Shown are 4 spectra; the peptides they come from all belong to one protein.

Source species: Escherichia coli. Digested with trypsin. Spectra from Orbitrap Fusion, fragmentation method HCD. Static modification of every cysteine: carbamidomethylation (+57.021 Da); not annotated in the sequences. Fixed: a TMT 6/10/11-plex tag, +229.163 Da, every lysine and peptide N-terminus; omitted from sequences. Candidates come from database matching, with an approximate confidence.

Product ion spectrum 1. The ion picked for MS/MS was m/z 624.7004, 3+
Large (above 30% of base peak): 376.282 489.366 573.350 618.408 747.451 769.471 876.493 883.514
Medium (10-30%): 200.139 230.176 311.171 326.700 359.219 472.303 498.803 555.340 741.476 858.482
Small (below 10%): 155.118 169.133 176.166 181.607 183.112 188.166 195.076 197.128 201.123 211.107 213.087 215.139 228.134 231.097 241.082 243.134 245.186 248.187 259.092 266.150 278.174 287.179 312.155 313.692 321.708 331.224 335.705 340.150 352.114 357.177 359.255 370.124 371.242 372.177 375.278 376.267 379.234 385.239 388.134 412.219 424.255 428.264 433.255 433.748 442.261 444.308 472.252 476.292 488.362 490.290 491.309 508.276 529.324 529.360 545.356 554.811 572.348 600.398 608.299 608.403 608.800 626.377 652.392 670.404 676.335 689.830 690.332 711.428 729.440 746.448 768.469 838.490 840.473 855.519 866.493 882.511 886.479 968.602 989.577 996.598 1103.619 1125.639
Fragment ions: y1 at 376.282, y2 at 489.366, y2^2 at 245.186, y3 at 618.408, y4 at 747.451, y5 at 876.493, y6 at 989.577, y7 at 1103.619, b1 at 359.219, b2 at 472.303, b3 at 573.350, b4 at 670.404, b5 at 769.471, b6 at 883.514, b7 at 996.598, b8 at 1125.639, y1-NH3 at 359.255, y3-H2O at 600.398, y4-H2O at 729.440, y5-H2O at 858.482, b3-H2O at 555.340, b4-H2O at 652.392, b6-NH3 at 866.493, a1 at 331.224, a2 at 444.308, a3 at 545.356, a5 at 741.476, a6 at 855.519, a7 at 968.602, PV-CO internal at 169.133, PV internal at 197.128, NI-CO internal at 200.139, IT internal at 215.139, NI internal at 228.134, EE-CO internal at 231.097, EE-H2O internal at 241.082, IE internal at 243.134, EE internal at 259.092, IEE internal at 372.177
Assignment: EITPVNIEEELK
Assignment confidence: very strong, 99%

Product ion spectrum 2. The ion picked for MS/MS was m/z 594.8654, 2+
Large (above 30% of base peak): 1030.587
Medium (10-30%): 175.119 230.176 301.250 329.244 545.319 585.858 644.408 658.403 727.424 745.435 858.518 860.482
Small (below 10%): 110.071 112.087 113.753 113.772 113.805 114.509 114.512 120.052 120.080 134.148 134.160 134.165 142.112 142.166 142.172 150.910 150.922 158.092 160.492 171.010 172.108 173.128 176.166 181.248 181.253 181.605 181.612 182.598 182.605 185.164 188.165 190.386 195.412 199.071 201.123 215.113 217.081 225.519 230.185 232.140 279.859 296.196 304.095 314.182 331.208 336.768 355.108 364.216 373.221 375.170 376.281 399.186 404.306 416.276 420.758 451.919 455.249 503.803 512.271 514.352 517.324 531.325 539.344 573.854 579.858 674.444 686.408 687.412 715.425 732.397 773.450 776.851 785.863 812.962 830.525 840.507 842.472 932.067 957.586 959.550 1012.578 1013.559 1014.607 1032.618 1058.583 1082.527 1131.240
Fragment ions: y1 at 175.119, y2 at 232.140, y3 at 331.208, y5 at 531.325, y6 at 644.408, y7 at 773.450, y8 at 860.482, b1 at 329.244, b2 at 416.276, b3 at 545.319, b4 at 658.403, b5 at 745.435, b6 at 858.518, b7 at 957.586, b8 at 1014.607, y1-NH3 at 158.092, y2-NH3 at 215.113, y3-NH3 at 314.182, y8-H2O at 842.472, b5-H2O at 727.424, b6-H2O at 840.507, a1 at 301.250, a3 at 517.324, a6 at 830.525, p-H2O^2 at 585.858, IS-CO internal at 173.128, SE-H2O internal at 199.071, IS internal at 201.123, SE internal at 217.081, immonium R-NH3 at 112.087
Assignment: VSEISIVGR
Assignment confidence: very strong, 99%

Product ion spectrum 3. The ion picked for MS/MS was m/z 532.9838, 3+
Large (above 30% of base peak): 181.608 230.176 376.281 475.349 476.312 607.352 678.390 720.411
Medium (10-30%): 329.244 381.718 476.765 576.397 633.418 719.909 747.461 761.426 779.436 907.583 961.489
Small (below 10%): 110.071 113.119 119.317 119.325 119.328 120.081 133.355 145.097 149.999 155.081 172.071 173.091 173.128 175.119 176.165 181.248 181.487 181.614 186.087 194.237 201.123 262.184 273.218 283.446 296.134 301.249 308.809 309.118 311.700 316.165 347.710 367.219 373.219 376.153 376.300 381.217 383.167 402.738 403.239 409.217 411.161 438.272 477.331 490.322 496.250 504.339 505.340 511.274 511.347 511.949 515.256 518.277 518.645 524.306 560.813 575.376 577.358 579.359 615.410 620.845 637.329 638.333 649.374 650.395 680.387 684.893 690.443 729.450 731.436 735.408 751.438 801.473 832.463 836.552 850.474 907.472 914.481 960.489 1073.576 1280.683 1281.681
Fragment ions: y1 at 376.281, y2 at 475.349, y3 at 576.397, y4 at 633.418, y5 at 747.461, b1 at 329.244, b2 at 476.312, b3 at 607.352, b4 at 678.390, b5 at 779.436, b6 at 850.474, y4-H2O at 615.410, y5-H2O at 729.450, y6-NH3 at 801.473, b5-H2O at 761.426, b6-H2O at 832.463, a1 at 301.249, a3 at 579.359, a4 at 650.395, a5 at 751.438, AT-CO internal at 145.097, AT-H2O internal at 155.081, NG internal at 172.071, AT internal at 173.091, AN internal at 186.087, immonium F at 120.081
Assignment: VFMATANGTVK
Assignment confidence: very strong, 99%

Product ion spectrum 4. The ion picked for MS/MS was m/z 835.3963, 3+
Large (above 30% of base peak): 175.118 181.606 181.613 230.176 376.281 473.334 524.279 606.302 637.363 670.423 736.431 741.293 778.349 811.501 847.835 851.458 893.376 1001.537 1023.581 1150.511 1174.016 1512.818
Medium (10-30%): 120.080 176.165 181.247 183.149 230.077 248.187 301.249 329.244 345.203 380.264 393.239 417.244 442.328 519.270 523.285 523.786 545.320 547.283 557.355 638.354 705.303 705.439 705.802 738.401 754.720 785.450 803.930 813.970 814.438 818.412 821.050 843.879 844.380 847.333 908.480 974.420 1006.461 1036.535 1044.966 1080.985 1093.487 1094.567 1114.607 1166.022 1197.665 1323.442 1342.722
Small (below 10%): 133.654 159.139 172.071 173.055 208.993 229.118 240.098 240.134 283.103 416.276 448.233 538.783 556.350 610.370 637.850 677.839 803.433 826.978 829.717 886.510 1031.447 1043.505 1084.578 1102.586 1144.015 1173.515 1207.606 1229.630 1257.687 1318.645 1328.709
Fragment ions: y1 at 175.118, y4 at 448.233, y5 at 519.270, y6 at 606.302, y8 at 778.349, y9 at 893.376, y10 at 1006.461, y11 at 1093.487, y12 at 1150.511, b1 at 393.239, b2 at 524.279, b3 at 637.363, b4 at 736.431, b5 at 851.458, b6 at 908.480, b7 at 1036.535, b9 at 1207.606, p-NH3^3 at 829.717, immonium F at 120.080
Assignment: YMLVDGQGNFGSIDGDSAAAMR
Assignment confidence: very strong, 99%

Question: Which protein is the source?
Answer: DNA gyrase subunit A (gyrA, P0AES4).

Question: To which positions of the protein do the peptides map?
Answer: EITPVNIEEELK (7-18), YMLVDGQGNFGSIDGDSAAAMR (100-121), VFMATANGTVK (646-656), VSEISIVGR (809-817).

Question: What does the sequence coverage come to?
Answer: Out of 875 residues, 54; that is 6%.